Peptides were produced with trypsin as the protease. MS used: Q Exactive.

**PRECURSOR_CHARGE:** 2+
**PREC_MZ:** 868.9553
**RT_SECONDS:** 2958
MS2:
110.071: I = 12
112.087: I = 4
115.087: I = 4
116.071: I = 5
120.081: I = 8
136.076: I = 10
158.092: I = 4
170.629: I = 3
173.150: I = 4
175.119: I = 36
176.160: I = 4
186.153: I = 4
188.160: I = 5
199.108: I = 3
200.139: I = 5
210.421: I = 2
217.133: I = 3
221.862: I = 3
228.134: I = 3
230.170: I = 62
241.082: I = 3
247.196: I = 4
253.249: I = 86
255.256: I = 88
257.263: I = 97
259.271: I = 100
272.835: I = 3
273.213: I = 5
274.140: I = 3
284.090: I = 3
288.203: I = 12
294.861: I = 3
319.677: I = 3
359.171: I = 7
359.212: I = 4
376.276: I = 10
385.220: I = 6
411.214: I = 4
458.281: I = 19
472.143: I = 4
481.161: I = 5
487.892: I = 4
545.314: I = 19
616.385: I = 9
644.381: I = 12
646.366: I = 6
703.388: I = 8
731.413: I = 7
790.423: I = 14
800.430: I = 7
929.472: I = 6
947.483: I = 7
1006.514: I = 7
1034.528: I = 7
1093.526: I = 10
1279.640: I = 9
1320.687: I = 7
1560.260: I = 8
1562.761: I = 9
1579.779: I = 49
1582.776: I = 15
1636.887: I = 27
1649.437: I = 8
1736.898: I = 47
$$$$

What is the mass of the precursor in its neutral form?
The expression (m/z − 1.00728) × 2 evaluates to 1735.896 Da.

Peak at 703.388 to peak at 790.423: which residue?
The two peaks differ by 87.035; this matches serine (S), residue mass 87.032.

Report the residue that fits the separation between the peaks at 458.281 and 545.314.
Gap 87.033: serine (S), residue mass 87.032.

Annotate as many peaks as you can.
175.119 y1 +R; 288.203 y2 +L; 646.366 y5 +PFN; 703.388 y6 +G; 790.423 y7 +S; 1093.526 y10 +SSE; 458.281 b1 +[TMT6plex]-K[Succinyl]; 545.314 b2 +S; 644.381 b3 +V; 731.413 b4 +S; 947.483 b6 +SE; 1034.528 b7 +S; 158.092 y1-NH3; 385.220 y3-NH3; 800.430 b5-H2O; 929.472 b6-H2O; 616.385 a3; 1736.898 parent; 274.140 SVS internal; 359.171 PFN internal; 112.087 R-NH3 immonium; 120.081 F immonium; 230.170 tag ion

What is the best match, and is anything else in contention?
[TMT6plex]-K[Succinyl]SVSSESGPFNLR
Assignment confidence: 90%
Lower-ranked matches: none close

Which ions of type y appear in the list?
y1, y2, y5, y6, y7 and y10.